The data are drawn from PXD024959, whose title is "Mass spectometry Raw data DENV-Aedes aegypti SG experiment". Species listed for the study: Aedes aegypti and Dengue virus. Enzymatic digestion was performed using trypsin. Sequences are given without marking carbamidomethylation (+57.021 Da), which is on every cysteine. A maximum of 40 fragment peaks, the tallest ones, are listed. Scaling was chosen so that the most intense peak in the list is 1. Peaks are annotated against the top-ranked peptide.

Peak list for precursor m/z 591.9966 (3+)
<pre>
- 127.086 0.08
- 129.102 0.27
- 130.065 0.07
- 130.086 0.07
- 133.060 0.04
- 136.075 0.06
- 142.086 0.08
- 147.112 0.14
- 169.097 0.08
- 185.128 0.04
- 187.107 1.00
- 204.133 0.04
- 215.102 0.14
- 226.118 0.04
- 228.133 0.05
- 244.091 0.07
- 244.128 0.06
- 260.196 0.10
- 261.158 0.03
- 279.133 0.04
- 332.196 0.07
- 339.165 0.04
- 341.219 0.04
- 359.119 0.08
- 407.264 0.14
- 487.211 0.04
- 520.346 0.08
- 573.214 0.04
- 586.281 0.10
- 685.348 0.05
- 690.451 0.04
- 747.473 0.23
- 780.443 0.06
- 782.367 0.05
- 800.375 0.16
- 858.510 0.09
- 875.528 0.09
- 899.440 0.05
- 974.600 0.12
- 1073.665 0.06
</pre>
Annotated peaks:
147.112  y(1)
260.196  y(2)
407.264  y(3)
204.133  y(3)++
520.346  y(4)
690.451  y(6)
747.473  y(7)
875.528  y(8)
974.600  y(9)
1073.665  y(10)
780.443  y(14)++
215.102  b(2)
573.214  b(5)
800.375  b(7)
899.440  b(8)
129.102  y(1)-H2O
130.086  y(1)-NH3
858.510  y(8)-NH3
782.367  b(7)-H2O
187.107  a(2)
185.128  int AL
228.133  int VQ
244.091  int DQ
244.128  int DK
261.158  int LF
332.196  int ALF
341.219  int GVAL
359.119  int DQD
487.211  int DQDK
Possible peptides:
#1 DVDQDKVVQGVALFLK (prob. 0.99)
Formula: C80H132N20O25 | Mass error: +0.4 ppm | Backbone bonds with an ion: 11 of 15 | Protein match: AAEL010756-PA (AaeL_AAEL010756, Q0IEG9) | Protein positions: 8-23 | Taxon: Aedes aegypti